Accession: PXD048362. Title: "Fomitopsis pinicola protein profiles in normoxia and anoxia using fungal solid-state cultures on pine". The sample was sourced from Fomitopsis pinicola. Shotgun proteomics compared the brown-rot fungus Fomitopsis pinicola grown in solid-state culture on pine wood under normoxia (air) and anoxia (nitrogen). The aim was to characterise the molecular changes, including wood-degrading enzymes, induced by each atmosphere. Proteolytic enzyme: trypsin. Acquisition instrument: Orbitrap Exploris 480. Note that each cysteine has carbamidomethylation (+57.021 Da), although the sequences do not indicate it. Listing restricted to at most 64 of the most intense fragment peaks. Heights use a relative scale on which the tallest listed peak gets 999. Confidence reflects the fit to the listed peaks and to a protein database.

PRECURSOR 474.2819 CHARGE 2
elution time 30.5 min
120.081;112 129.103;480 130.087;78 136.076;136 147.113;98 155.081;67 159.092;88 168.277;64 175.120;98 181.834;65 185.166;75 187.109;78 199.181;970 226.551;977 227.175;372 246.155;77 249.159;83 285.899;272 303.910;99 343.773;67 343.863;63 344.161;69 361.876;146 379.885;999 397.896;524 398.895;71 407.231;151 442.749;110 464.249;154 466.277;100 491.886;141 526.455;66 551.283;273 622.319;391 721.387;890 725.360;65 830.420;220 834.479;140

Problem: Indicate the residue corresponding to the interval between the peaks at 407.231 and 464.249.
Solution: Observed 57.018, residue mass 57.021, matched to glycine (G).

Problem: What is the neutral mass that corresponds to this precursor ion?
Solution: The neutral mass is 946.549 Da, from (m/z − 1.00728) × 2.

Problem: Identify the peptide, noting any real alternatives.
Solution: IIVASGPYK
Chance of being right: 99%

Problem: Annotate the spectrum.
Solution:
y1-H2O: 129.103
y1-NH3: 130.087
Imm-Y: 136.076
y1: 147.113
int. GP: 155.081
a2: 199.181
b2: 227.175
y3: 407.231
y4: 464.249
y5: 551.283
y6: 622.319
y7: 721.387
y8: 834.479

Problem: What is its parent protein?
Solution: NAD(P)-binding protein (DAEQUDRAFT_762072, A0A165TLN0, Daedalea quercina), residues 268 to 276 (shared; other genes: 1).

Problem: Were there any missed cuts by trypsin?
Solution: No missed cleavages.

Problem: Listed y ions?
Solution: y1, y3, y4, y5, y6, y7 and y8.

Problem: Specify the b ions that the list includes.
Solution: b2.